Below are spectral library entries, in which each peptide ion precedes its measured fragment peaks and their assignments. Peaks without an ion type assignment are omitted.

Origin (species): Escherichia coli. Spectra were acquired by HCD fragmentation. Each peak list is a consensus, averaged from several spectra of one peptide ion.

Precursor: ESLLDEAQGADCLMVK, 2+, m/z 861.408
129.101 (79) = y1-H2O
130.085 (34) = y1-NH3
147.111 (45) = y1
199.069 (44) = b2-H2O
217.080 (69) = b2
244.089 (35) = internal GAD
312.153 (94) = b3-H2O
377.218 (44) = y3
593.314 (38) = y5
708.331 (37) = y6
836.391 (100) = y8
964.458 (52) = y9
1035.483 (73) = y10
1164.523 (47) = y11
1279.541 (71) = y12
1392.632 (39) = y13
Chance of being right: 0.99